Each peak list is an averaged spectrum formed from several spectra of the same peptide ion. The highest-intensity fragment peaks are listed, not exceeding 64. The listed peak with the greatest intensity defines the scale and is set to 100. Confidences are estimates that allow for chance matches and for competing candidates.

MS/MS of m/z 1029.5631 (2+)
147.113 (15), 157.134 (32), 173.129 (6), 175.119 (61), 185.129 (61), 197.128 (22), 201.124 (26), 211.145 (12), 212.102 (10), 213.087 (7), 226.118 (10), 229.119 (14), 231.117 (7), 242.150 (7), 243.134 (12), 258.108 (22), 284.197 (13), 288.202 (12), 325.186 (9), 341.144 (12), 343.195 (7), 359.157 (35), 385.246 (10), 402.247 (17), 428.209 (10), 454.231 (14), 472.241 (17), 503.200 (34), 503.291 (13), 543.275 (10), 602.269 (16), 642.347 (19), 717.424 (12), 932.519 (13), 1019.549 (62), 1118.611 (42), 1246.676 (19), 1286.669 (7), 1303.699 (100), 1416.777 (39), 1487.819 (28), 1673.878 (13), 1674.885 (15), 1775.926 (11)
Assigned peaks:
157.134	a(2)
173.129	VT-28 internal
175.119	y(1)
185.129	b(2)
201.124	VT internal
242.150	ALG internal
258.108	GEA internal
284.197	b(3)
288.202	y(2)
325.186	QTL-18 internal
343.195	QTL internal
359.157	TGEA internal
385.246	b(4)
402.247	y(3)
503.291	y(4)
642.347	b(7)
717.424	y(6)
932.519	y(8)
1019.549	y(9)
1118.611	y(10)
1246.676	y(11)
1286.669	y(12)-17
1303.699	y(12)
1416.777	y(13)
1487.819	y(14)
1673.878	y(16)
1674.885	y(16) 13C
Top candidate: ALVTGEALGQVSSQTLTNLR
Assignment confidence: 0.99
Mods: none
Chemical formula: C87H152N26O31
Matched intensity: 75%
Source protein: tRNA sulfurtransferase (thiI, P77718)
Taxon: Escherichia coli
Order not shown by the fragments: A1-L2, G5-E6, S13-Q14, T15-L16

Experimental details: Organism: Escherichia coli. Fragmented using HCD.